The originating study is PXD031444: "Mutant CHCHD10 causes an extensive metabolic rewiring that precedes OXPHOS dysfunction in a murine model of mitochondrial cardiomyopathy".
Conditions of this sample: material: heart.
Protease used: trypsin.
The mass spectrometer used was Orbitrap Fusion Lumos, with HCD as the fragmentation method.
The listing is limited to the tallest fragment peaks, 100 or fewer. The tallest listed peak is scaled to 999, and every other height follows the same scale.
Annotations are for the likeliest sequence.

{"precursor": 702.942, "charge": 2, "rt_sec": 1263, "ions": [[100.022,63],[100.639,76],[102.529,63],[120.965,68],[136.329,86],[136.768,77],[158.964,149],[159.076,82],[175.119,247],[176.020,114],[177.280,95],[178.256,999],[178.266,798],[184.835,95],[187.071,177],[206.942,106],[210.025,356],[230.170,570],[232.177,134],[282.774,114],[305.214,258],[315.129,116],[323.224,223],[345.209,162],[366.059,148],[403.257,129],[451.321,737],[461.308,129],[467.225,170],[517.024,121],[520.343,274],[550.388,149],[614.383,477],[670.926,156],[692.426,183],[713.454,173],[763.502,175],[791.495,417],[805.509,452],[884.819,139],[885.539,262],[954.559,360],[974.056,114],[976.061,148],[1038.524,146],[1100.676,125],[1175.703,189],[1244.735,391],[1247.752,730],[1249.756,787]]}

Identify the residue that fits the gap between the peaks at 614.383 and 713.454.
That is a gap of 99.071, so it matches valine (V) (residue mass 99.068).

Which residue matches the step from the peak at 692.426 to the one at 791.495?
The interval measures 99.069 and matches valine (V), residue mass 99.068.

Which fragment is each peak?
y(1)	451.321
y(2)	614.383
y(3)	713.454
y(5)	885.539
b(2)	520.343
b(4)	692.426
b(5)	791.495
b(6)	954.559
a(5)	763.502
intact tag	305.214

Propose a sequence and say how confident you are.
SK(tmtpro)TAVYK(tmtpro) (prob. 0.90)

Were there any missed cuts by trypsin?
n = 1; after K2.

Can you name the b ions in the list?
b2, b4, b5 and b6.